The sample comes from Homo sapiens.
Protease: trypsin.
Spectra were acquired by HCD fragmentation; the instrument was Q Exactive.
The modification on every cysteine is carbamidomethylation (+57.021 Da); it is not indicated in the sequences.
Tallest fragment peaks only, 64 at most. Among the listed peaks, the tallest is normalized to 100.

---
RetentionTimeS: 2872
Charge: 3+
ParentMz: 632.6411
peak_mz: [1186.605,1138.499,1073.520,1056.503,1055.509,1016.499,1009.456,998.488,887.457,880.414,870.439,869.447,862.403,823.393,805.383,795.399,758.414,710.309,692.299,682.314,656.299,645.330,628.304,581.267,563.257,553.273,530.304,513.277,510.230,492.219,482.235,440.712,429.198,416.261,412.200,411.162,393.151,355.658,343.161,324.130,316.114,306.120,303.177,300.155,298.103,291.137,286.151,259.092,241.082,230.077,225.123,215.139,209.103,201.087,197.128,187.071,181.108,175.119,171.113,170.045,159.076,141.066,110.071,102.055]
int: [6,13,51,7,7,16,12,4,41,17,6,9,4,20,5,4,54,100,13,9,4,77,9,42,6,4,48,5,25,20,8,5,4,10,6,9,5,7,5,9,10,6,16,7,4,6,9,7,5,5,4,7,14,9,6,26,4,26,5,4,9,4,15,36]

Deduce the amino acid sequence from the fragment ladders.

Taking the precursor at m/z 632.6411 with its charge of 3+, we get a neutral mass of 1894.901 Da.

y series read C-terminus first; origin at water plus a proton (19.018):
y1 175.119: +156.101 = R
y2 303.177: +128.058 = Q
y3 416.261: +113.084 = L/I
y4 530.304: +114.043 = N
y5 645.330: +115.026 = D
y6 758.414: +113.084 = L/I
y7 887.457: +129.043 = tentatively E
y8 1016.499: +129.042 = E
y9 1073.520: +57.021 = G
y10 1186.605: +113.085 = L/I
From: last y ion; to: whole peptide (MH+); difference: 709.30 = a gap (residues unknown)

We read the b series from the N-terminus, starting from a proton (1.007):
b2 209.103: +208.096 = tentatively A + H, order unknown
b3 324.130: +115.027 = D
b4 411.162: +87.032 = S
b5 510.230: +99.068 = V
b6 581.267: +71.037 = A
b7 710.309: +129.042 = E
b8 823.393: +113.084 = L/I
b9 880.414: +57.021 = G
b10 1009.456: +129.042 = E
b11 1138.499: +129.043 = tentatively E

Combined: {208.096}DSVAELGE{129.043}LDNLQR. These steps give only the mass of each gap. Mass does not tell L from I, so L stands for either.

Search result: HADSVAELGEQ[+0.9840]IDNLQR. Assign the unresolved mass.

208.096 = HA (calculated 208.096)
129.043 = Q[+0.9840] (calculated 129.043)
The peptide's calculated mass is 1894.902 Da.

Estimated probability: 99%
What each peak is: E immonium (102.055) | H immonium (110.071) | internal AD-CO (159.076) | internal VA (171.113) | y1 (175.119) | a2 (181.108) | internal AD (187.071) | internal AE (201.087) | b2 (209.103) | internal DN (230.077) | internal EQ[+0.9840]-H2O (241.082) | internal EQ[+0.9840] (259.092) | y2-NH3 (286.151) | b6++ (291.137) | internal GEQ[+0.9840]-H2O (298.103) | internal VAE (300.155) | y2 (303.177) | b3-H2O (306.120) | internal GEQ[+0.9840] (316.114) | b3 (324.130) | internal IDN (343.161) | b7++ (355.658) | b4-H2O (393.151) | b4 (411.162) | b8++ (412.200) | y3 (416.261) | internal ELGE (429.198) | b9++ (440.712) | a5 (482.235) | b5-H2O (492.219) | b5 (510.230) | y4-NH3 (513.277) | y4 (530.304) | a6 (553.273) | b6-H2O (563.257) | b6 (581.267) | y5-NH3 (628.304) | y5 (645.330) | a7 (682.314) | b7-H2O (692.299) | b7 (710.309) | y6 (758.414) | a8 (795.399) | b8-H2O (805.383) | b8 (823.393) | b9-H2O (862.403) | y7-H2O (869.447) | y7-NH3 (870.439) | b9 (880.414) | y7 (887.457) | y8-H2O (998.488) | b10 (1009.456) | y8 (1016.499) | y9-H2O (1055.509) | y9-NH3 (1056.503) | y9 (1073.520) | b11 (1138.499) | y10 (1186.605)